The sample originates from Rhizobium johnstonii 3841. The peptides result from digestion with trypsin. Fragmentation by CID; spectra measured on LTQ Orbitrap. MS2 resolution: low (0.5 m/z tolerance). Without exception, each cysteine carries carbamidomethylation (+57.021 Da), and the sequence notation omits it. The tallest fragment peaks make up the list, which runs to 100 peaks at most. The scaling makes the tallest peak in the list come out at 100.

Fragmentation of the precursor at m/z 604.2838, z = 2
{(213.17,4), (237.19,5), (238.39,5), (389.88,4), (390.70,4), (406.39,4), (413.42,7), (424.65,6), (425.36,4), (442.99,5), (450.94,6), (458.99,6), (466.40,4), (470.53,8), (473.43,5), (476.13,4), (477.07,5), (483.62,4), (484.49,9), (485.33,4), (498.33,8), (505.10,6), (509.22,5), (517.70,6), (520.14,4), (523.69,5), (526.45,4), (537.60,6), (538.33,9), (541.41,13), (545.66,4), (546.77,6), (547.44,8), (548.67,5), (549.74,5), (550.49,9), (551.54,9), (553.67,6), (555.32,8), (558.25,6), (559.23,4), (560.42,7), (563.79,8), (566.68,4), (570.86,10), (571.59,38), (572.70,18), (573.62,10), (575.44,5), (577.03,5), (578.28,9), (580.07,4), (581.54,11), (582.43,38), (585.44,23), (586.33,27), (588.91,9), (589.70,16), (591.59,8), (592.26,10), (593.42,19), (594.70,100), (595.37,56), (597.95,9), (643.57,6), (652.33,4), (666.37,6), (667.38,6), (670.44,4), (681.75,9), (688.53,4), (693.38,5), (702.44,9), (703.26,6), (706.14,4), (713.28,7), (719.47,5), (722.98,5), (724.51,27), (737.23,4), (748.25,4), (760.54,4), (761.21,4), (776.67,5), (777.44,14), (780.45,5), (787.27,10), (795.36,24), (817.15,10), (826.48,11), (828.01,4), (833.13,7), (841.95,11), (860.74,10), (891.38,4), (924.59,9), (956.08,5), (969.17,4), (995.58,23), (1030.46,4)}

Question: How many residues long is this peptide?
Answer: It contains 11 residues.

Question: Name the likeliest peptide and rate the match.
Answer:
1. VLAEAGESM[Oxidation]ER - 99%

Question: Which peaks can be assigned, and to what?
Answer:
b2	213.17
b4	413.42
b5-H2O	466.40
b5	484.49
y9²⁺	498.33
y4	538.33
b6	541.41
precursor-H2O²⁺	595.37
y5	667.38
b7	670.44
y6	724.51
y7-H2O	777.44
y7	795.36
y8	924.59
y9	995.58

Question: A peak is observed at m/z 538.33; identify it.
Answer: The signal at m/z 538.33 corresponds to y4, namely the last 4 residues (SMER), charge 1+.